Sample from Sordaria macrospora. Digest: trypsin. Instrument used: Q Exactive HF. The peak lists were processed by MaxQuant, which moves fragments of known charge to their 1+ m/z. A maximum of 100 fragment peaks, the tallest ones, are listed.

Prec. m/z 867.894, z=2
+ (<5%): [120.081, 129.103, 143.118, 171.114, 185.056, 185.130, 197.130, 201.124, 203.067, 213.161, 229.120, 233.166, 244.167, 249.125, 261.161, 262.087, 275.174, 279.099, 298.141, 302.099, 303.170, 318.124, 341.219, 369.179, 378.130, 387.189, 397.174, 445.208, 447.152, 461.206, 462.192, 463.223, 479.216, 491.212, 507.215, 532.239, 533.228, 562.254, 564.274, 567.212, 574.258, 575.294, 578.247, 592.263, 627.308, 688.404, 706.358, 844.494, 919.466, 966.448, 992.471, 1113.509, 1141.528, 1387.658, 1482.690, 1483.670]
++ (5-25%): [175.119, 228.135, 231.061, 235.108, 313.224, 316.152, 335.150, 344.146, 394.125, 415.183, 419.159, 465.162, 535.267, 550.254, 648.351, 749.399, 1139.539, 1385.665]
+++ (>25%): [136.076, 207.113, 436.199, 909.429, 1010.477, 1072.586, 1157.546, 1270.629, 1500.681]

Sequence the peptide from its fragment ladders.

A neutral mass of 1733.773 Da follows from the precursor at m/z 867.894 with charge 2+.

y series read C-terminus first; origin at water plus a proton (19.018):
y1 175.119: +156.101 = R
y2 335.150: +160.031 = C(+57.02)
y3 436.199: +101.049 = T
y4 535.267: +99.068 = V
y5 648.351: +113.084 = L/I
y6 749.399: +101.048 = T
y7 909.429: +160.030 = C(+57.02)
y8 1010.477: +101.048 = T
y9 1157.546: +147.069 = F
y10 1270.629: +113.083 = L/I
y11 1385.665: +115.036 = D
y12 1500.681: +115.016 = possibly D
The whole peptide (MH+) lies 234.10 above the last y ion, matching possibly A + Y, or F + S, or H + P

b-ion series, N-terminus onward, starting at 1.007 (a proton):
b2 235.108: +234.101 = possibly A + Y, or F + S, or H + P
b4 465.162: +230.054 = possibly D + D
b5 578.247: +113.085 = L/I

Reading, N- to C-terminus: [234.101][115.016]DLFTC[+57.0215]TLVTC[+57.0215]R (unresolved stretches are given as masses). L is written for L/I.

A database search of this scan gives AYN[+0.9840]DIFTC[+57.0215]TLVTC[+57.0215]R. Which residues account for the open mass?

234.101 = AY (calculated 234.100)
115.016 = N[+0.9840] (calculated 115.027)
The whole peptide comes to 1733.775 Da, against 1733.773 measured.

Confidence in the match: 99%
Peak labels: imm F (120.081) | imm Y (136.076) | y1 (175.119) | int(VT) (201.124) | int(N[+0.9840]D-CO) (203.067) | a2 (207.113) | int(LV) (213.161) | int(DI) (229.120) | int(N[+0.9840]D) (231.061) | int(IF-CO) (233.166) | b2 (235.108) | int(FT) (249.125) | int(IF) (261.161) | int(TC[+57.0215]) (262.087) | int(YN[+0.9840]) (279.099) | y2-NH3 (318.124) | y2 (335.150) | int(N[+0.9840]DI) (344.146) | int(YN[+0.9840]D) (394.125) | y3 (436.199) | b4-H2O (447.152) | b4 (465.162) | int(N[+0.9840]DIF) (491.212) | y4 (535.267) | a5 (550.254) | b5 (578.247) | y10-NH3^2 (627.308) | y5 (648.351) | y6 (749.399) | y7 (909.429) | y8-H2O (992.471) | y8 (1010.477) | y9-H2O (1139.539) | y9 (1157.546) | y10 (1270.629) | y11 (1385.665) | y12-NH3 (1483.670) | y12 (1500.681)